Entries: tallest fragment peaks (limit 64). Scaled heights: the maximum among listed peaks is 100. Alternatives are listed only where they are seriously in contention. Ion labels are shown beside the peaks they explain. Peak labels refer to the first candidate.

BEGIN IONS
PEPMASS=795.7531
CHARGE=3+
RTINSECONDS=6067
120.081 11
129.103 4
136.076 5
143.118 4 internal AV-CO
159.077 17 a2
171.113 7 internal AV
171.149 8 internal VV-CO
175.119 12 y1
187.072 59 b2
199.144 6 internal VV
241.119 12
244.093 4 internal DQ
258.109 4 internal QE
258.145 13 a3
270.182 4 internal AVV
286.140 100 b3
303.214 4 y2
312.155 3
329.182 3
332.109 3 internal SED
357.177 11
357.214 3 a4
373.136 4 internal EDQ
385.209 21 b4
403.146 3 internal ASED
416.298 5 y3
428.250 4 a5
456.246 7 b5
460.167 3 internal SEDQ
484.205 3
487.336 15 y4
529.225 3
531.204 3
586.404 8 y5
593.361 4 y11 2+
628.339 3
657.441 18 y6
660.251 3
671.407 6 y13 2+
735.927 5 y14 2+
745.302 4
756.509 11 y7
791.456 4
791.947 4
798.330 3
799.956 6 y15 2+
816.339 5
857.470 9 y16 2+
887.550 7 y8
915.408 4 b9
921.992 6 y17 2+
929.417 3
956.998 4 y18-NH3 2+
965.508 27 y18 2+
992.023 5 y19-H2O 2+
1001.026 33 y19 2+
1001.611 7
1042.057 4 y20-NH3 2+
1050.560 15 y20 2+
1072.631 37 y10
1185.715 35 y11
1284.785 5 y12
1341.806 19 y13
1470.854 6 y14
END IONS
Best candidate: DAVVASEDQEGVIANMVAVALKR
Chance of being right: 99%
Modifications: none
Protein: SH3 domain and tetratricopeptide repeat-containing protein 1 (SH3TC1, Q8TE82)

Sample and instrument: Sample origin: Homo sapiens. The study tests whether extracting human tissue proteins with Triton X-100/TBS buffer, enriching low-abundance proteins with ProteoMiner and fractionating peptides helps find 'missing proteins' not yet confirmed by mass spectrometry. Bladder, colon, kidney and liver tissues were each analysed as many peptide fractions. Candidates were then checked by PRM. Sample details: material: kidney tissue; method: LC-MS/MS, Q Exactive HF. The peptides come from proteins digested with trypsin. Tandem mass spectra were obtained by HCD.